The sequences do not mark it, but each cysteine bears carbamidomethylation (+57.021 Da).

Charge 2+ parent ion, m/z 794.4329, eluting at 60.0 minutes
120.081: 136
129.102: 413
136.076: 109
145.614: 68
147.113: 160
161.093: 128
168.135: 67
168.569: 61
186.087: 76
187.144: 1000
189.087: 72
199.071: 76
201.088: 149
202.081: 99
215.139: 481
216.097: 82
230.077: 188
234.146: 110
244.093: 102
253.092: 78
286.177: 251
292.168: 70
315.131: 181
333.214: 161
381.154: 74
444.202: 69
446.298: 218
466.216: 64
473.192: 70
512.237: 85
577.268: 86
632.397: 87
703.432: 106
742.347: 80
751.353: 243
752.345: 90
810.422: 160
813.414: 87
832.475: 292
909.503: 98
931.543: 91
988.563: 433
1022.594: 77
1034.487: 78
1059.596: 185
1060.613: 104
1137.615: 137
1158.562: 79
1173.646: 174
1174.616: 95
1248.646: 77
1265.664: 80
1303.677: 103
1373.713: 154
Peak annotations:
ion	m/z
y1	147.113
y2	234.146
y4	446.298
y6	632.397
y7	703.432
y8	832.475
y9	931.543
y10	988.563
y11	1059.596
y12	1173.646
y14	1373.713
b2	215.139
b3	286.177
y1-H2O	129.102
b5-NH3	512.237
a2	187.144
internal NA	186.087
internal AE	201.088
internal EN-CO	216.097
internal EN	244.093
internal AEN	315.131
Best candidate: TIAENAGVEASVVLSK
Confidence: 98%
Modified residues: none
Monoisotopic mass: 1586.8516 Da
Intensity explained: 60%
Bond coverage: 12 of 15
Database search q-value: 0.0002

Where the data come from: Protein cleavage by trypsin. Acquisition instrument: Q Exactive HF.